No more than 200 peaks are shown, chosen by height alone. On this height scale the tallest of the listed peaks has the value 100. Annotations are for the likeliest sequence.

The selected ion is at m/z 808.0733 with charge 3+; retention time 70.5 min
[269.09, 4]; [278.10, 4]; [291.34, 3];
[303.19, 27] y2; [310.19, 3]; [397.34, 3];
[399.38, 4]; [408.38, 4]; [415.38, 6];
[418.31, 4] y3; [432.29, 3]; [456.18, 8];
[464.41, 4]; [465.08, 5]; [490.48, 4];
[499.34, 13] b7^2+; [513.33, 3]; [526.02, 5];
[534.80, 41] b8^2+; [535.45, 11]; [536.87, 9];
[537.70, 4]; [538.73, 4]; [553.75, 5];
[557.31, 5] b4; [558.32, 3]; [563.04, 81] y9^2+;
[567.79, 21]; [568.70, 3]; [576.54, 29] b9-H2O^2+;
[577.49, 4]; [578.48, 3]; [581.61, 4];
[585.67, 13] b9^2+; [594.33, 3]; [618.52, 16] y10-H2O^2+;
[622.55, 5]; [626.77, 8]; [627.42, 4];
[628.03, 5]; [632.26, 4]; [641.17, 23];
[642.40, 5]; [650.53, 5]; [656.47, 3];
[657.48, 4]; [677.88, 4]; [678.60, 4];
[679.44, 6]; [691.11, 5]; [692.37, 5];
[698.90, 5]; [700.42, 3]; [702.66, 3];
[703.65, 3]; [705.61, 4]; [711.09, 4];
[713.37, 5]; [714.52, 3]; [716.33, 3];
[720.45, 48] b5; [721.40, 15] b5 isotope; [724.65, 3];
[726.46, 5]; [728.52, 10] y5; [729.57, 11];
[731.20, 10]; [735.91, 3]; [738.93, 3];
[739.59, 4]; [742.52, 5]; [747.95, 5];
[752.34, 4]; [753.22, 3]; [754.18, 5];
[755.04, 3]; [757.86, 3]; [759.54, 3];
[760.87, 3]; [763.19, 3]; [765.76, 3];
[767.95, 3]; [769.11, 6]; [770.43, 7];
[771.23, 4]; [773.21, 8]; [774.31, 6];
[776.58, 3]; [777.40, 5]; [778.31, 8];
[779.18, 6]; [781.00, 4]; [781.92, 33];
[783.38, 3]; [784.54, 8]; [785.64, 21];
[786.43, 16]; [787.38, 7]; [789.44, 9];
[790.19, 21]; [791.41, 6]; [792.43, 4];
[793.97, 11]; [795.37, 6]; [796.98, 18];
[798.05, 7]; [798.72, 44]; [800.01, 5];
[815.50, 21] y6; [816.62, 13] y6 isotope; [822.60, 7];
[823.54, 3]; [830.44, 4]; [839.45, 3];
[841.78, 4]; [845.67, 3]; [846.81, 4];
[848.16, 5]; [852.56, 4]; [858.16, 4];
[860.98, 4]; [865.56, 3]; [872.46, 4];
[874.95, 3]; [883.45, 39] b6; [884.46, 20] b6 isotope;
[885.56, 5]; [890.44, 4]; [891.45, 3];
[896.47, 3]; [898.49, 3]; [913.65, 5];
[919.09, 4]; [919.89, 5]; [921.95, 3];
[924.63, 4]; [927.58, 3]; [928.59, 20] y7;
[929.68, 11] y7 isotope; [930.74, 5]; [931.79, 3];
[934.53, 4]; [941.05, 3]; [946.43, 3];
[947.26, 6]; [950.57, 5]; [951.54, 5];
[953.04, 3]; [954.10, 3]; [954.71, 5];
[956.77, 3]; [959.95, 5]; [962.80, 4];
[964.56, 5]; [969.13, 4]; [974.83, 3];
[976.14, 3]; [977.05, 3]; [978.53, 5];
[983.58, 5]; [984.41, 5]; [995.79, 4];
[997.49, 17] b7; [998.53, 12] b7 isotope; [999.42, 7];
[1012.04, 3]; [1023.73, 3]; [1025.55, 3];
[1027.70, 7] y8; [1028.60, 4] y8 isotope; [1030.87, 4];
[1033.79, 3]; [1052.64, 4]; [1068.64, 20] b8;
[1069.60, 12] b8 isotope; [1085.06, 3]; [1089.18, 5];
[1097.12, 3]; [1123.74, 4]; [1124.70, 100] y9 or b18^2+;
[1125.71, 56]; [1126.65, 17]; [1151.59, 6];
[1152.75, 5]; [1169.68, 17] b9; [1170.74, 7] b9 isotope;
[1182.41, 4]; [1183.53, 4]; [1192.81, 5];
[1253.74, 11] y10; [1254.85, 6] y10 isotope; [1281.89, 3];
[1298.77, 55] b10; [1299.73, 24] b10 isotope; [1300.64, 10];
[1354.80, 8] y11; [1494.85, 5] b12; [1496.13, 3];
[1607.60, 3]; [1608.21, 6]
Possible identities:
* (+57.02)-RLETYYNATEPVISFYDKR, 45%
* RLE(+57.02)TYYNATEPVISFYDKR, 25%
* other, 30%
Same sequence; the site is what is uncertain.
Observed mass: 2421.198 Da

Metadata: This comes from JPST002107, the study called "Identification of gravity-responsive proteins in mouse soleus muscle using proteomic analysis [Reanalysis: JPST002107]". Source organism: Mus musculus. Recorded for this sample: strain: C57BL/6J; material: soleus muscle; treatment: hypergravity. Protease used: trypsin. The measurements were made on LTQ Orbitrap Elite. Fragment tolerance: 0.5 m/z.